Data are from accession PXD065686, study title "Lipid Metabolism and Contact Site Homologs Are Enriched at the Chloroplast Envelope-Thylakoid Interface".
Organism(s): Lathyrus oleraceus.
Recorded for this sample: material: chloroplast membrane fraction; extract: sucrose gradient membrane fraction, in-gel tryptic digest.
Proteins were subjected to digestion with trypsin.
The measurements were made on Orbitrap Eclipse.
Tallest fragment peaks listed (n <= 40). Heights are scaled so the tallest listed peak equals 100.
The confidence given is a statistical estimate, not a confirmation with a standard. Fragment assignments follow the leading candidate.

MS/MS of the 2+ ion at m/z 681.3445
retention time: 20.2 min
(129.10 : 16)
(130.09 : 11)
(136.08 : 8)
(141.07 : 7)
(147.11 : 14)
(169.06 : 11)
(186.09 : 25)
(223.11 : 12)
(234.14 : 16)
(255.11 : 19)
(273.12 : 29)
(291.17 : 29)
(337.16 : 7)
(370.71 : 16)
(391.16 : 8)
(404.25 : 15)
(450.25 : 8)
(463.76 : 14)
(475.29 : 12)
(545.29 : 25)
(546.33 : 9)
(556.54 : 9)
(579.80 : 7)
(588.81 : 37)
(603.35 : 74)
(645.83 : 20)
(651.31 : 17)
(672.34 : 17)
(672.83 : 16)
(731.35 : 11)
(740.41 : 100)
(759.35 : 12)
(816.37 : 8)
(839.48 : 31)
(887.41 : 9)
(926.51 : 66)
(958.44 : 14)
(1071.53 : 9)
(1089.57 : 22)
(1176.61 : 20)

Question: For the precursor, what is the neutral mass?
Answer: 1360.674 Da, i.e. (m/z − 1.00728) × 2.

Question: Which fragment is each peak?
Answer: y1 (147.11); y2 (234.14); y3 (291.17); y4 (404.25); y5 (475.29); y6 (546.33); y7 (603.35); y8 (740.41); y8(2+) (370.71); y9 (839.48); y10 (926.51); y10(2+) (463.76); y11 (1089.57); y11(2+) (545.29); y12 (1176.61); y12(2+) (588.81); y13(2+) (645.83); b2 (186.09); b3 (273.12); b7 (759.35); b8 (816.37); b9 (887.41); b10 (958.44); b11 (1071.53); y1-H2O (129.10); y1-NH3 (130.09); y12-H2O(2+) (579.80); b2-NH3 (169.06); b3-H2O (255.11); a7 (731.35); p-H2O(2+) (672.34); p-NH3(2+) (672.83); int HGAA (337.16); imm. Y (136.08)

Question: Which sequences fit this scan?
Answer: ANSYSVHGAALGSK (99%)

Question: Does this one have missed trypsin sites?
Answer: Zero missed sites.

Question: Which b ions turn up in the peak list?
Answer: b2, b3, b7, b8, b9, b10 and b11.

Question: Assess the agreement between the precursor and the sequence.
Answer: Compared with the calculated m/z (681.3440), the error amounts to +0.7 ppm.

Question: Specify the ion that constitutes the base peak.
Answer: The peak at m/z 740.41 comes from y8, that is, the last 8 residues (HGAALGSK), charge 1+.